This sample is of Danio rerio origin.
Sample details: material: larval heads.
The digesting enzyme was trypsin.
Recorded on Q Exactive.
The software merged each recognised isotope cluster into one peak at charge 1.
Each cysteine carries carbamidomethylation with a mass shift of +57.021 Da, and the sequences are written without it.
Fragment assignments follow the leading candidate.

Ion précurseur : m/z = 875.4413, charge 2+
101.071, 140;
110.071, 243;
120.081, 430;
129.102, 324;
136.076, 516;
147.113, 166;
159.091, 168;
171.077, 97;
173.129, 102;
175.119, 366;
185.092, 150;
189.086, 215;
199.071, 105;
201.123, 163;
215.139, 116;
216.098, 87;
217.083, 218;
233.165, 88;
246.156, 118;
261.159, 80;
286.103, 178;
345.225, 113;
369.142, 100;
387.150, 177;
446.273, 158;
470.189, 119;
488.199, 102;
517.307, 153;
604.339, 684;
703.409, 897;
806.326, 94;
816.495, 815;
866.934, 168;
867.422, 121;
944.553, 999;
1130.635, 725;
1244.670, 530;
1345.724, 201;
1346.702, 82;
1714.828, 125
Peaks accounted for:
175.12	y1
246.16	y2
345.23	y3
446.27	y4
517.31	y5
604.34	y6
703.41	y7
816.50	y8
944.55	y9
1130.64	y10
1244.67	y11
1345.72	y12
217.08	b2
806.33	b7
199.07	b2-H2O
286.10	b3-H2O
387.15	b4-H2O
488.20	b5-H2O
189.09	a2
866.93	parent-NH3²⁺
173.13	int. TV-CO
201.12	int. TV
216.10	int. TN
101.07	imm Q
159.09	imm W
Candidate: DTSTTNWQIVSATVAR
Probability: 99%
PTMs: none
Calculated mass: 1748.8693 Da
Error: -0.7 ppm
Cleavages seen: 13 of 15
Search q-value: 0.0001
Species: Danio rerio
Neutral mass: 1748.868 Da
Stretches of unproven order: D1-T2, S3-T4